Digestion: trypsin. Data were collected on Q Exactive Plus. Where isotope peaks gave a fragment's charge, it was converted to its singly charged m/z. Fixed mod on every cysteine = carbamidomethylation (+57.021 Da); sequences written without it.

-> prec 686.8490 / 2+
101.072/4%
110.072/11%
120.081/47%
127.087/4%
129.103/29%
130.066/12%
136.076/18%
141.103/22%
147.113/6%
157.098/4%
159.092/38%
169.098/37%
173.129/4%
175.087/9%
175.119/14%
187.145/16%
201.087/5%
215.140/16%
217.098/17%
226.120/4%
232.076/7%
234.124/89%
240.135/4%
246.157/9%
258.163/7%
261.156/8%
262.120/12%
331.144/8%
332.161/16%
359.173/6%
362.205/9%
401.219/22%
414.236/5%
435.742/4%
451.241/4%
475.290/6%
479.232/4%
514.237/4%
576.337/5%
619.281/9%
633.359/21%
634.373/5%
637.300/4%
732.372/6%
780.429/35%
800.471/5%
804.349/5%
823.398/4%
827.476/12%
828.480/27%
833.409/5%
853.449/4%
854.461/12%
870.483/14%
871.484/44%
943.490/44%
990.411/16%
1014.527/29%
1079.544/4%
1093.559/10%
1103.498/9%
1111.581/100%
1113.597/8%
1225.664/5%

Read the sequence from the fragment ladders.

Converting the precursor at m/z 686.8490 (2+) to neutral mass gives 1371.683 Da.

y ladder, read from the C-terminal end, beginning with water plus a proton (19.018):
y1 147.113: +128.095 = K
y2 261.156: +114.043 = N
y3 362.205: +101.049 = T
y4 475.290: +113.085 = L/I
y5 576.337: +101.047 = T
y6 633.359: +57.022 = G
y7 780.429: +147.070 = F
y8 943.490: +163.061 = Y
y9 1014.527: +71.037 = A
y10 1111.581: +97.054 = P
Difference between MH+ and the last y ion: 261.11 = a gap that could be F + N

b ions in order from the N-terminus, measured from a proton (1.007):
b2 262.120: +261.113 = a gap that could be F + N
b3 359.173: +97.053 = P

Partial sequence: <261.113>PAYFGTLTNK. Any L could be I.

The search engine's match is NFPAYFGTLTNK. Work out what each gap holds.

261.113 = NF (calculated 261.111)
The peptide's calculated mass is 1371.682 Da.

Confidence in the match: 99%
Marked peaks: 120.081: F immonium; 129.103: y1-H2O; 136.076: Y immonium; 141.103: internal PA-CO; 147.113: y1; 169.098: internal PA; 187.145: internal TL-CO; 215.140: internal TL; 234.124: a2; 261.156: y2; 262.120: b2; 332.161: internal PAY; 359.173: b3; 362.205: y3; 475.290: y4; 479.232: internal FPAY; 576.337: y5; 633.359: y6; 637.300: internal PAYFGT; 780.429: y7; 943.490: y8; 1014.527: y9; 1111.581: y10